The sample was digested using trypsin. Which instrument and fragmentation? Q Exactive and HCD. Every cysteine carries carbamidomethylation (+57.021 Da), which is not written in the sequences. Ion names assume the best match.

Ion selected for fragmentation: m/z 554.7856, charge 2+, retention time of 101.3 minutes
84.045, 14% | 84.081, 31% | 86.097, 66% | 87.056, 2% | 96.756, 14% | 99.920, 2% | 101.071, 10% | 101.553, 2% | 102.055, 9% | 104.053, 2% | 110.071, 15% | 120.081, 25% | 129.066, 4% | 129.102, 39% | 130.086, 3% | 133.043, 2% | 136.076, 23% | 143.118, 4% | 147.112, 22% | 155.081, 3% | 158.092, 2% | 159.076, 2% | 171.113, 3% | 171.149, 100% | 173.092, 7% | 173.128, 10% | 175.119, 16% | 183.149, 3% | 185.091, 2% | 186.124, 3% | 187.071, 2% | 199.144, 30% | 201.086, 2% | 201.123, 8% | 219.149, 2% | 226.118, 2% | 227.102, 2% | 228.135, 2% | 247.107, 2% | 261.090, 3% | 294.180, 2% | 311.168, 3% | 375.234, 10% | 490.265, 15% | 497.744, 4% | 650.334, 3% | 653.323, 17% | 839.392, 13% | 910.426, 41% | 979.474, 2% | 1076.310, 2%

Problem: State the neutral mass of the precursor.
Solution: A neutral mass of 1107.557 Da follows from (m/z − 1.00728) × 2.

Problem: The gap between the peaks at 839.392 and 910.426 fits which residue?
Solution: Subtraction gives 71.034, which matches the residue mass of alanine (A) (71.037).

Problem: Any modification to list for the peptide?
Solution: No, there is none to report.

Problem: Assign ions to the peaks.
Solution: 175.119: y1, 375.234: y3, 490.265: y4, 653.323: y5, 839.392: y7, 910.426: y8, 199.144: b2, 158.092: y1-NH3, 171.149: a2, 101.071: int(AG-CO), 129.066: int(AG), 143.118: int(VA-CO), 159.076: int(GE-CO), 171.113: int(VA), 173.128: int(LS-CO), 187.071: int(GE), 201.123: int(LS), 228.135: int(VAG), 84.045: immonium E-H2O, 86.097: immonium L/I, 102.055: immonium E, 136.076: immonium Y

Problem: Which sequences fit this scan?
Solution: VVAGEYDLSR
Estimated probability: 99%

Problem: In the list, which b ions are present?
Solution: b2.